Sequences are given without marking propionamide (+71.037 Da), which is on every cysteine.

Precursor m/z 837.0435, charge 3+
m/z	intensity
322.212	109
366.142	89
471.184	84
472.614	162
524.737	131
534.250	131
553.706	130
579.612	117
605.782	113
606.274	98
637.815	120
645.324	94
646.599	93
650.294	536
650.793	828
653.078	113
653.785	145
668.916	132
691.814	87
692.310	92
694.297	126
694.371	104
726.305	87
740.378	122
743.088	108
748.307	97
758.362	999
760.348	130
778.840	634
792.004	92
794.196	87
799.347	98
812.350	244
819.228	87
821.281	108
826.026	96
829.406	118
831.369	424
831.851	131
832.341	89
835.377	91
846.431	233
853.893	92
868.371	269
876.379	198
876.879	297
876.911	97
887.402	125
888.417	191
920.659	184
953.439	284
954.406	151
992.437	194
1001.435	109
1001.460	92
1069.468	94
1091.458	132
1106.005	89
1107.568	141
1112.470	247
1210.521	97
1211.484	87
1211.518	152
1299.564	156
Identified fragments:
645.32: y6
758.36: y7
829.41: y8
1299.56: y13
650.29: y13 2+
778.84: y16 2+
992.44: y20 2+
953.44: b11
1210.52: b14
605.78: b14 2+
812.35: b18 2+
876.38: b20 2+
1112.47: y11-NH3
524.74: b12-H2O 2+
653.79: b15-NH3 2+
831.85: b19-H2O 2+
832.34: b19-NH3 2+
831.37: precursor-NH3 3+
471.18: int. P(ox)GENG
650.79: y13 2+ iso1
876.88: b20 2+ iso1
First choice: GDAGPAGP(ox)KGEP(ox)GSP(ox)GENGAP(ox)GQMGPR (30%) or GDAGP(ox)AGPKGEP(ox)GSP(ox)GENGAP(ox)GQMGPR (5%)
Too few site-determining ions to place the modification firmly.

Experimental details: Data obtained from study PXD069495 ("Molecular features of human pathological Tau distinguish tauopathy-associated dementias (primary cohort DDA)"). Species: Homo sapiens. Sample conditions: material: cerebral cortex; clinical group: Alzheimer disease; extract: sarkosyl-insoluble fraction. The proteins had been digested by trypsin. The mass spectrometer used for acquisition was timsTOF Pro.